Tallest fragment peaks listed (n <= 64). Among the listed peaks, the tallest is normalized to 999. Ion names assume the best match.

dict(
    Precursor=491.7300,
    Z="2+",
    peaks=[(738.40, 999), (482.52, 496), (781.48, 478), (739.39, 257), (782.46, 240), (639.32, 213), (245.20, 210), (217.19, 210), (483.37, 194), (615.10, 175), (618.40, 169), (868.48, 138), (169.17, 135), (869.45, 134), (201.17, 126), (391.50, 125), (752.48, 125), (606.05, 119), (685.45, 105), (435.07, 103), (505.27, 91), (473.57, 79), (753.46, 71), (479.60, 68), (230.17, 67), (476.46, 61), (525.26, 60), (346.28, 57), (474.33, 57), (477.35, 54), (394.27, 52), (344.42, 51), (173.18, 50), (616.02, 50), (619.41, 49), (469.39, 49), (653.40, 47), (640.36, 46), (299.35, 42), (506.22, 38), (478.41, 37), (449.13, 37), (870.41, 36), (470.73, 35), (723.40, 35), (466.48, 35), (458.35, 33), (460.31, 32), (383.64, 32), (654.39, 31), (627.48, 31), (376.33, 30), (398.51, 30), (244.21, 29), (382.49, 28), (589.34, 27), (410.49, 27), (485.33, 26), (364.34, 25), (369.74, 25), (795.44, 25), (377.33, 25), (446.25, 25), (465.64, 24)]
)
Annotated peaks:
394.27,y3
525.26,y4
639.32,y5
738.40,y6
245.20,b2
344.42,b3
458.35,b4
589.34,b5
217.19,a2 or y2-NH3
482.52,prec-H2O 2+
640.36,y5 isotope
739.39,y6 isotope
Top candidate: IMVNMC[Carbamidomethyl]SK
Conf.: 99%
Could also be: none close
Calculated mass: 981.4446 Da | Precursor error: +0.9 ppm | Explained intensity: 40% | Backbone bonds with an ion: 4 of 7 | Neutral mass: 981.445 Da | Residues the ladder does not order: I1-M2, C6-K8

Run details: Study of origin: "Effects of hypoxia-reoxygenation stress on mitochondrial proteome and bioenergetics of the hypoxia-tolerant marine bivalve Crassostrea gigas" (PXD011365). The specimen is from Magallana gigas. Sample conditions: material: gill mitochondria; extract: phosphoprotein-enriched mitochondrial proteins. The peptides come from proteins digested with trypsin. Fragment m/z values are accurate only to about 0.5.